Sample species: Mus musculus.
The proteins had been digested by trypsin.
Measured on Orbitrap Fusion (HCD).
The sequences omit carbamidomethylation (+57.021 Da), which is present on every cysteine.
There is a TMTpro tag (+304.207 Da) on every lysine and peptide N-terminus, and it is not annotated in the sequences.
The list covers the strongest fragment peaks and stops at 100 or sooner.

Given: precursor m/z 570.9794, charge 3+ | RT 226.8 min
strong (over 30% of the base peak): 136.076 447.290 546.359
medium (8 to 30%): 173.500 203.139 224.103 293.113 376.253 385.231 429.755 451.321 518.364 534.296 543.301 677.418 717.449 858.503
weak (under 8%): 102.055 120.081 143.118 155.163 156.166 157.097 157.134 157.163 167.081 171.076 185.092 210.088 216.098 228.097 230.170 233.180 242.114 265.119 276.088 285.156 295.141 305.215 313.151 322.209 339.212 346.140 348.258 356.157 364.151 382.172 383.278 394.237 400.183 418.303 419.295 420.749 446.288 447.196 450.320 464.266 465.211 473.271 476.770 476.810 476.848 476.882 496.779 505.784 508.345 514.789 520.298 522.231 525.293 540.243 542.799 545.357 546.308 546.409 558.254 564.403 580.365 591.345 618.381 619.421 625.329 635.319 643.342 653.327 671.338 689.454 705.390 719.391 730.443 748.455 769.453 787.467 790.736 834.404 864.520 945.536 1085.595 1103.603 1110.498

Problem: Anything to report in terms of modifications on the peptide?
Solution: Nope.

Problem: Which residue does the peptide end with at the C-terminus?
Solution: Leucine or isoleucine, symbol L/I.

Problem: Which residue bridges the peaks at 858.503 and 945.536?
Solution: gap=87.033; residue=serine (S); residue mass=87.032

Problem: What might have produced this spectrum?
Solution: AAVPSGASTGIYEAL
Estimated probability: 0.99
Alternatives: n/a

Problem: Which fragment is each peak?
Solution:
- 102.055: E immonium
- 136.076: Y immonium
- 157.097: int PS-CO
- 167.081: int PS-H2O
- 185.092: int PS
- 203.139: y2
- 216.098: int SGA
- 224.103: int PSG-H2O
- 242.114: int PSG
- 265.119: int YE-CO
- 293.113: int YE
- 305.215: cleaved tag
- 313.151: int PSGA
- 346.140: int YEA-H2O
- 348.258: a1
- 364.151: int YEA
- 376.253: b1
- 400.183: int PSGAS
- 419.295: a2
- 447.290: b2
- 518.364: a3
- 546.359: b3
- 730.443: b5
- 769.453: b6-H2O
- 787.467: b6
- 858.503: b7
- 945.536: b8
- 1085.595: b10-H2O
- 1103.603: b10

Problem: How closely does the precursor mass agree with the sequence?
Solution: The error is +0.2 ppm relative to the theoretical m/z of 570.9793.

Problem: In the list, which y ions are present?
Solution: y2.

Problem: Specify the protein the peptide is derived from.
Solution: Gamma-enolase (Eno2, P17183), residues 33 to 47 (not unique: other genes encoding it, 3).

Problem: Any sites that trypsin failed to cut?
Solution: Zero.